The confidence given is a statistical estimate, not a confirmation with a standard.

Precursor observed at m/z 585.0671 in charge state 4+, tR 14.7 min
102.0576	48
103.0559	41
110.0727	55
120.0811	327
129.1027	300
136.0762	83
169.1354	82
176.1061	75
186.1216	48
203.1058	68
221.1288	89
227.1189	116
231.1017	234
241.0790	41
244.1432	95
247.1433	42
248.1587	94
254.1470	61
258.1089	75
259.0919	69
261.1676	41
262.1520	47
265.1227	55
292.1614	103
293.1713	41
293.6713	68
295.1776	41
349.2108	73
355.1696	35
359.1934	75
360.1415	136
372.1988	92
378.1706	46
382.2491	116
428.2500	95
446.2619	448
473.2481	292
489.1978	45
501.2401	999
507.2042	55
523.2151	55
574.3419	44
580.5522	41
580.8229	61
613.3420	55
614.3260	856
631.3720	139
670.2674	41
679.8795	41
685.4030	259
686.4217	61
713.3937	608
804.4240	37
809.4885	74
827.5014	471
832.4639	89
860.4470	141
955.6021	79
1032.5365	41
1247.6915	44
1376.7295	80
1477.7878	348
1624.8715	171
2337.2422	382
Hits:
1. SRQELVFTEEYKPVGKPTTK [almost certain, 99%]
Formula: C105H169N27O33
Calculated monoisotopic mass: 2336.2376 Da
Mass error: +0.7 ppm
Matched intensity: 78%
Bond coverage: 14 of 19
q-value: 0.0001
Annotation: F immonium (120.0811), y1-18 (129.1027), Y immonium (136.0762), int. GK (186.1216), b2 (244.1432), int. VF (247.1433), y2 (248.1587), int. QE (258.1089), int. EE (259.0919), y3 (349.2108), b3-17 (355.1696), int. TEE (360.1415), b3 (372.1988), y4-18 (428.2500), y4 (446.2619), a4 (473.2481), b4 (501.2401), b5 (614.3260), y6 (631.3720), y12-18^2 (679.8795), a6 (685.4030), b6 (713.3937), y14-17^2 (804.4240), y8-18 (809.4885), y8 (827.5014), a7 (832.4639), b7 (860.4470), y9 (955.6021), y11 (1247.6915), y12 (1376.7295), y13 (1477.7878), y14 (1624.8715), precursor (2337.2422)

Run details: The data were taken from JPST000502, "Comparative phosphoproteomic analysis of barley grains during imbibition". Sample conditions: organism: Hordeum vulgare; strain: Golden Promise; material: embryo; extract: phosphopeptide enrichment (HAMMOC, titania). The proteins had been digested by trypsin. MS used: TripleTOF 5600.